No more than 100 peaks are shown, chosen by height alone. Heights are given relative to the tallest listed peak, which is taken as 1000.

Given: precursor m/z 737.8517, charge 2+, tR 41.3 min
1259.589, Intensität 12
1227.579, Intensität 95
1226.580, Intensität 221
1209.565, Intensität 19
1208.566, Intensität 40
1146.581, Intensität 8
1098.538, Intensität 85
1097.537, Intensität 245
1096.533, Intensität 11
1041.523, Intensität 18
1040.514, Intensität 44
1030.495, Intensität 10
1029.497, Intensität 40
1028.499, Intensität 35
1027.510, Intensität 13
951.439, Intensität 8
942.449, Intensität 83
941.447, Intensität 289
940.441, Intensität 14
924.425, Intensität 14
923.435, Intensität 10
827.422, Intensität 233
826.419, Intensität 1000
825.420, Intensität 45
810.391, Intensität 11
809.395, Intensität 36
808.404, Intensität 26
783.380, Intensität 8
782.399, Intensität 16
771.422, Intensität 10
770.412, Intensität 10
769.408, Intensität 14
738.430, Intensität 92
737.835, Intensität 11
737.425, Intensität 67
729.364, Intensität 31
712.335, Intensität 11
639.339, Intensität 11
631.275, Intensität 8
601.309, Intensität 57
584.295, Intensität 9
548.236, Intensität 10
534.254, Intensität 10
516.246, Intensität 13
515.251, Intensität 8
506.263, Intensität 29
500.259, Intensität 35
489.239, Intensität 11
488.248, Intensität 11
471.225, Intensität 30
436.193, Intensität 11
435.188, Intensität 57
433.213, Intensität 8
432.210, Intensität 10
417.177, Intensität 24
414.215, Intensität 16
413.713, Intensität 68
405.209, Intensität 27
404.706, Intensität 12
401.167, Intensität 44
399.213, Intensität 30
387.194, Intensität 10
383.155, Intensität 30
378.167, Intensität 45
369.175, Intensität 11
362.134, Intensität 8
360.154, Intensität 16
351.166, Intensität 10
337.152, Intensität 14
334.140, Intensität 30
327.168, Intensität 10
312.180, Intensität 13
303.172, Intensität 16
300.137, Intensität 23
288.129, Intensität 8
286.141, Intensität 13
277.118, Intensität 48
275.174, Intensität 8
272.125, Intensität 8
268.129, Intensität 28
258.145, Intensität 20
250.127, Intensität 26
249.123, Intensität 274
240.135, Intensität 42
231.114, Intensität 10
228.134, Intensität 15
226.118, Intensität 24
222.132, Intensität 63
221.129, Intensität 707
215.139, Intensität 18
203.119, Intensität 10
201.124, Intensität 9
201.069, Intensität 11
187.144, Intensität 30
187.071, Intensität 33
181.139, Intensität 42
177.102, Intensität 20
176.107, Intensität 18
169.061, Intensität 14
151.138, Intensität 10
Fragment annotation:
y1+	181.139
y2+	312.180
y3+	399.213
y4+	500.259
y5+	601.309
y6+	729.364
y7+	826.419
y7++	413.713
y8+	941.447
y8++	471.225
y9+	1040.514
y10+	1097.537
y11+	1226.580
b2+	249.123
b3+	378.167
b4+	435.188
b5+	534.254
y6-NH3+	712.335
y7-H2O+	808.404
y7-NH3+	809.395
y7-H2O++	404.706
y8-H2O+	923.435
y8-NH3+	924.425
y11-H2O+	1208.566
b2-H2O+	231.114
b3-H2O+	360.154
b4-H2O+	417.177
b5-H2O+	516.246
b6-H2O+	631.275
a2+	221.129
a5+	506.263
internal EG-H2O	169.061
internal EG	187.071
internal PQ	226.118
internal EGV-H2O	268.129
internal GVD	272.125
internal FE	277.118
internal EGV	286.141
internal PQT	327.168
internal FEG	334.140
internal GVDP	369.175
internal EGVD	401.167
a2+ iso1	222.132
b2+ iso1	250.127
y7++ iso1	414.215
b4+ iso1	436.193
y7-NH3+ iso1	810.391
y7+ iso1	827.422
y8+ iso1	942.449
y9+ iso1	1041.523
y10+ iso1	1098.538
y11-H2O+ iso1	1209.565
y11+ iso1	1227.579
Possible identities:
1. TFEGVDPQTTSMR[Label:13C(6)] (very strong)
Modified residues: a heavy SILAC label on R13
Theoretical neutral mass: 1473.6865 Da
Intensity explained: 84%
Bonds covered: 11 of 12
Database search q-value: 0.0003
Source protein: Rab GDP dissociation inhibitor alpha (GDI1, P31150)
Measured neutral mass: 1473.689 Da
Order not fixed by the main ion series: T1-F2

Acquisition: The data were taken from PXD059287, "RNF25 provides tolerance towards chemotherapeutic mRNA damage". Sample from Homo sapiens. SILAC HAP1 lysates (RIPA, 500 mM NaCl, sonication) pooled 1:1:1, acetone precipitated, trypsin digested; diGly antibody or TiO2 enrichment, SCX fractionation, StageTips; nanoLC C18 55 cm, DDA top15 HCD on Orbitrap. Conditions of this sample: strain: HAP1; material: cells; dose: 5 µM; time: 4 hours; extract: diGly (ubiquitin remnant) peptide enrichment. Digestion: trypsin. Mass spectrometer Q Exactive Plus, fragmentation HCD.